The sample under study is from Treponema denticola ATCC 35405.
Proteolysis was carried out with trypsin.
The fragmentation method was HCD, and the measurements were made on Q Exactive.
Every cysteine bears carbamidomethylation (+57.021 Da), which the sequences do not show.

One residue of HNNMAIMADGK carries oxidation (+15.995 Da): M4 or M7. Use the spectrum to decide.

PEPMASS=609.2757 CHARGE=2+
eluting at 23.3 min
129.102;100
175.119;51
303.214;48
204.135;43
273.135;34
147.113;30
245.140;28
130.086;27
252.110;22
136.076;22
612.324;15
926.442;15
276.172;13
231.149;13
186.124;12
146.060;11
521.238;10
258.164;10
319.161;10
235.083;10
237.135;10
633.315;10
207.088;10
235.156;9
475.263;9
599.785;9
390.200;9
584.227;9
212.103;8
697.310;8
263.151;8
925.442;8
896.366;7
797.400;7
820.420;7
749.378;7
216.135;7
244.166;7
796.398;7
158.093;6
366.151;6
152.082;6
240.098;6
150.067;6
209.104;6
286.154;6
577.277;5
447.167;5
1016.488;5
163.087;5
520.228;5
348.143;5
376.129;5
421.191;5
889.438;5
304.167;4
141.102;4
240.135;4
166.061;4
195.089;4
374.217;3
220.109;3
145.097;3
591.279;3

Putting the modification on M4 matches y5+ at 521.238, b5+ at 584.227 and b6+ at 697.310; putting it on M7 does not. So it is M4: HNNM[Oxidation]AIMADGK.

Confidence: 0.99
Annotation: 147.11 = y1+ | 204.14 = y2+ | 319.16 = y3+ | 390.20 = y4+ | 521.24 = y5+ | 252.11 = b2+ | 366.15 = b3+ | 584.23 = b5+ | 697.31 = b6+ | 129.10 = y1-H2O+ | 130.09 = y1-NH3+ | 186.12 = y2-H2O+ | 1016.49 = y10-CH4SO+ | 235.08 = b2-NH3+ | 348.14 = b3-H2O+ | 520.23 = b5-CH4SO+ | 633.32 = b6-CH4SO+ | 577.28 = precursor-CH4SO++ | 376.13 = int(NNM[Oxidation]) | 447.17 = int(NNM[Oxidation]A)